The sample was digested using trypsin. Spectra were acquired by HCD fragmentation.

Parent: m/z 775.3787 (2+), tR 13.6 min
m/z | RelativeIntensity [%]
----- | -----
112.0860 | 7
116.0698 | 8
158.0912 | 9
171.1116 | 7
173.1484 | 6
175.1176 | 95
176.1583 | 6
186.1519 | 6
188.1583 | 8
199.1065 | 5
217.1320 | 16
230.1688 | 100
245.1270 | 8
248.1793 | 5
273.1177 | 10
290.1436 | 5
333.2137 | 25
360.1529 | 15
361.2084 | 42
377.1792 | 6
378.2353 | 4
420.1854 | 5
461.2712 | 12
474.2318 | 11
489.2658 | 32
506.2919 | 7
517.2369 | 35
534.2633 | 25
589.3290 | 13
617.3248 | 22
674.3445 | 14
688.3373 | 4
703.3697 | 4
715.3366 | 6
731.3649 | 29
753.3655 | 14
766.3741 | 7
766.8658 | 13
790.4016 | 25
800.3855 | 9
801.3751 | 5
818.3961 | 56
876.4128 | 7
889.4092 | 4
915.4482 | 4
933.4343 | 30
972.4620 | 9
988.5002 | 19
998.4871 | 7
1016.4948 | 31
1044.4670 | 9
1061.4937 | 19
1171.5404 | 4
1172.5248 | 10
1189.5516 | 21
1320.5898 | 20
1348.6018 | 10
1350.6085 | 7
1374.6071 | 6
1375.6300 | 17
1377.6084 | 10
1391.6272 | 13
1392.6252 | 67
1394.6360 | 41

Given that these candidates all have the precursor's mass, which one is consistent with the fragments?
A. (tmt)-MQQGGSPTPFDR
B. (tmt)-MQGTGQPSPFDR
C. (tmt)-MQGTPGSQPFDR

The answer is A. Counting the matched b and y ions gives 16 for A, 9 for B and 9 for C.

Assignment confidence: high, 99%
Assignments: 175.1176 is y1 +R | 290.1436 is y2 +D | 534.2633 is y4 +PF | 876.4128 is y8 | 933.4343 is y9 +G | 1061.4937 is y10 +Q | 1189.5516 is y11 +Q | 361.2084 is b1 +(tmt)-M | 489.2658 is b2 +Q | 617.3248 is b3 +Q | 674.3445 is b4 +G | 731.3649 is b5 +G | 818.3961 is b6 +S | 915.4482 is b7 +P | 1016.4948 is b8 +T | 1375.6300 is b11 +PFD | 158.0912 is y1-NH3 | 273.1177 is y2-NH3 | 420.1854 is y3-NH3 | 517.2369 is y4-NH3 | 715.3366 is y6-NH3 | 1044.4670 is y10-NH3 | 1171.5404 is y11-H2O | 1172.5248 is y11-NH3 | 800.3855 is b6-H2O | 801.3751 is b6-NH3 | 998.4871 is b8-H2O | 333.2137 is a1 | 461.2712 is a2 | 589.3290 is a3 | 703.3697 is a5 | 790.4016 is a6 | 988.5002 is a8 | 766.3741 is prec-H2O++ | 766.8658 is prec-NH3++ | 171.1116 is int. PT-CO | 199.1065 is int. PT | 217.1320 is int. PF-CO | 245.1270 is int. PF | 360.1529 is int. PFD | 112.0860 is immonium R-NH3 | 230.1688 is tag ion